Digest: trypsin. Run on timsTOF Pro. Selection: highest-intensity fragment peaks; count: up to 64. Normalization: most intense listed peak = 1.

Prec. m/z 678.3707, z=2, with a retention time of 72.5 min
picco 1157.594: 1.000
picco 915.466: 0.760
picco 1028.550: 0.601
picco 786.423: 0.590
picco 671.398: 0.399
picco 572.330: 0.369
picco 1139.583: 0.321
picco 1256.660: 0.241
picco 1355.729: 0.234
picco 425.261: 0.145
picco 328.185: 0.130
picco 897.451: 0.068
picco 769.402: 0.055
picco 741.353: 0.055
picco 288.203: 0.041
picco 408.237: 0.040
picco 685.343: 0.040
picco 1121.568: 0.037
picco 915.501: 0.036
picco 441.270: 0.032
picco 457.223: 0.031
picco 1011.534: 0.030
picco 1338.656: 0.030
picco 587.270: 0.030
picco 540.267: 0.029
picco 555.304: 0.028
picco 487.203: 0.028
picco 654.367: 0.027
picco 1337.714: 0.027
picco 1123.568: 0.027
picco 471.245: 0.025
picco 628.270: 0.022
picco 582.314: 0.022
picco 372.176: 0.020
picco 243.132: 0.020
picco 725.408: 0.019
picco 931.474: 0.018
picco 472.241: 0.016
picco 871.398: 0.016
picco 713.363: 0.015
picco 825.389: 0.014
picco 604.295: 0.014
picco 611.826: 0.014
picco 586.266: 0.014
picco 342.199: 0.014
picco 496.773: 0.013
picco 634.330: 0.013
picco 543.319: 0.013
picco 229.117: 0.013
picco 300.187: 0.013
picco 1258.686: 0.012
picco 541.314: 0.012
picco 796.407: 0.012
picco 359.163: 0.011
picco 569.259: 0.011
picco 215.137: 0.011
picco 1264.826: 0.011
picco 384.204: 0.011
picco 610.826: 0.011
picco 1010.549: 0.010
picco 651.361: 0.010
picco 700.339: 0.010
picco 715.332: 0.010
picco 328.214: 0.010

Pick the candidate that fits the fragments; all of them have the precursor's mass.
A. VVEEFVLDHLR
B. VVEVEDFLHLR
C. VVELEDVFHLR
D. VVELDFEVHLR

Answer: C

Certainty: 99%
Identified fragments: 1157.594 (y9); 915.466 (y7); 1028.550 (y8); 786.423 (y6); 671.398 (y5); 572.330 (y4); 1139.583 (y9-H2O); 1256.660 (y10); 1355.729 (p); 425.261 (y3); 328.185 (b3); 897.451 (y7-H2O); 769.402 (y6-NH3); 288.203 (y2); 408.237 (y3-NH3); 685.343 (b6); 441.270 (b4); 555.304 (y4-NH3); 487.203 (ELED internal); 654.367 (y5-NH3); 471.245 (VELE internal); 372.176 (ELE internal); 243.132 (EL internal); 931.474 (b8); 229.117 (VE internal); 215.137 (EL-CO internal); 384.204 (VFH internal); 1010.549 (y8-H2O)